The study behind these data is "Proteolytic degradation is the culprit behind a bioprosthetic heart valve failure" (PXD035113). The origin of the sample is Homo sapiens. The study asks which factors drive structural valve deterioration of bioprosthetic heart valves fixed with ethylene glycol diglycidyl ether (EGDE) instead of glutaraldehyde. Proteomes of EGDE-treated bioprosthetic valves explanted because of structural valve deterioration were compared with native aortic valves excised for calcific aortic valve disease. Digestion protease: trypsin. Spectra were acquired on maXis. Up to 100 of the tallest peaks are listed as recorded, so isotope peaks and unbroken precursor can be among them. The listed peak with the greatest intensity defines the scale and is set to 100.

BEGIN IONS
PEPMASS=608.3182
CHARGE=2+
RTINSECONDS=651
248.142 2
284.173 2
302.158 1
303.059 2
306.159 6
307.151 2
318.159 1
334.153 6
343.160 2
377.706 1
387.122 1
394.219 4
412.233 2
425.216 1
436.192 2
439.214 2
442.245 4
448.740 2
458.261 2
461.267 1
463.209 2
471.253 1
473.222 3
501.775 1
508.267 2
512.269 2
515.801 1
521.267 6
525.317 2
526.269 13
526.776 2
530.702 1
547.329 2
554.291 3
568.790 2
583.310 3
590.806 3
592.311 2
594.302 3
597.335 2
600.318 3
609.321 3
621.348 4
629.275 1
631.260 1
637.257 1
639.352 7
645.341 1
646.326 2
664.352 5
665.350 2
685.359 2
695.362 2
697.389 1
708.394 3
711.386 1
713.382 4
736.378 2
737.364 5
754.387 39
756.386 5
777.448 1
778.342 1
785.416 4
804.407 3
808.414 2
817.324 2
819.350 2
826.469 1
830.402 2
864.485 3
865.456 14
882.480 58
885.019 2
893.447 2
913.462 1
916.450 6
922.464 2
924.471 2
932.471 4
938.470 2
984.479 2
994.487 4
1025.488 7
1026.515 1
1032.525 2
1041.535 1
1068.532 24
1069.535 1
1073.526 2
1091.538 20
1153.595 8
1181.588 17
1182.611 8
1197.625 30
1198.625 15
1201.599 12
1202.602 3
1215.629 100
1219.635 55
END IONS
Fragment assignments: y2 at 284.173, y3 at 412.233, y4 at 525.317, y5 at 639.352, y6 at 754.387, y7 at 882.480, b2 at 334.153, b6 at 804.407, b7 at 932.471, y3-H2O at 394.219, y6-H2O at 736.378, y6-NH3 at 737.364, y7-H2O at 864.485, y7-NH3 at 865.456, b8-H2O++ at 526.269, a2 at 306.159, p at 1215.629, internal DNL at 343.160
Best hit: FWKDNLQHK - firm, 99%
Monoisotopic mass: 1214.6196 Da; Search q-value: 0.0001; Protein: Complement C5 (C5, P01031); Position in protein: 1227-1235; Protein's organism: Homo sapiens